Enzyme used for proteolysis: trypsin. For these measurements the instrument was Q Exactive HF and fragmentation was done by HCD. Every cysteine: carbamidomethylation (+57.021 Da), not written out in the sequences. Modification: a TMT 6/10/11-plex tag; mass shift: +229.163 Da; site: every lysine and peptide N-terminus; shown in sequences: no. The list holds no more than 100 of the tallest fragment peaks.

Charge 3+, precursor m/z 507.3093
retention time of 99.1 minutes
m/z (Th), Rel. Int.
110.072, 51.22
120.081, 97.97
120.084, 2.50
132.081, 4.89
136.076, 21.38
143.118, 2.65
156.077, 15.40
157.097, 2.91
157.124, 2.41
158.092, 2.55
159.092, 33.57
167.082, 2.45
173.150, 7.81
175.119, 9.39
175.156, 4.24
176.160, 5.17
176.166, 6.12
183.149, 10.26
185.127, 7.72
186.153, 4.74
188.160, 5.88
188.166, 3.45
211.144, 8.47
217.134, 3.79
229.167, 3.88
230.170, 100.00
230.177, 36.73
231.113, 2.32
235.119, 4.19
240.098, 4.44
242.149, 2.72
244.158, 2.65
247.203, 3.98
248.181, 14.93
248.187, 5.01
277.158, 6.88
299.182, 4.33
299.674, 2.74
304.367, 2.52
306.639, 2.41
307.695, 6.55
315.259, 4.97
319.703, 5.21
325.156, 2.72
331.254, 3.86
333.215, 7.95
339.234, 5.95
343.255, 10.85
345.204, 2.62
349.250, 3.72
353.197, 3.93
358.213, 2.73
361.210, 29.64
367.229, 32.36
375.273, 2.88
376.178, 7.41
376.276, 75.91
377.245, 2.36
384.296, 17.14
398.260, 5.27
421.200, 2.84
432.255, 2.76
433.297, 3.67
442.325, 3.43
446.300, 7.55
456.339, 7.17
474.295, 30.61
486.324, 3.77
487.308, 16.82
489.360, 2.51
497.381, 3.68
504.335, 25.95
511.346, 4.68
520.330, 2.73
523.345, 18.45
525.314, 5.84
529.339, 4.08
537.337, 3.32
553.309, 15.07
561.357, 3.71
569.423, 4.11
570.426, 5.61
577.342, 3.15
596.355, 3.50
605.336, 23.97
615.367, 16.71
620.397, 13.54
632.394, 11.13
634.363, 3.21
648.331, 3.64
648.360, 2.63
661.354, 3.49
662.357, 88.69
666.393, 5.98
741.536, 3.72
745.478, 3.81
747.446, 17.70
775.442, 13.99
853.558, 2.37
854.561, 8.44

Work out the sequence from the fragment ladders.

Neutral precursor mass: 1518.906 Da, from m/z 507.3093 at charge 3+.

y series, C-terminal end first, starting from the mass of water plus a proton (19.018):
y1 376.276: +357.258 = K(+229.16)
y2 504.335: +128.059 = Q
y3 632.394: +128.059 = Q
y4 745.478: +113.084 = L/I
What remains between the final y ion and the whole peptide (MH+)? 774.44 = an open gap

Reading from the N-terminal end, the b series starts at a proton (1.007):
b1 361.210: +360.203 = M with the terminal +229.16
b2 474.295: +113.085 = L/I
b3 605.336: +131.041 = M
b4 662.357: +57.021 = G
b5 775.442: +113.085 = L/I

The peptide comes out as MIMGIIQQK, calculated mass 1518.903 Da. Telling L from I takes more than these masses.

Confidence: almost certain, 99%
Peak labels: 376.276 y1 | 504.335 y2 | 632.394 y3 | 745.478 y4 | 361.210 b1 | 474.295 b2 | 605.336 b3 | 662.357 b4 | 775.442 b5 | 486.324 y2-H2O | 487.308 y2-NH3 | 244.158 y2-NH3 2+ | 615.367 y3-NH3 | 333.215 a1 | 446.300 a2 | 577.342 a3 | 634.363 a4 | 747.446 a5 | 230.170 cleaved tag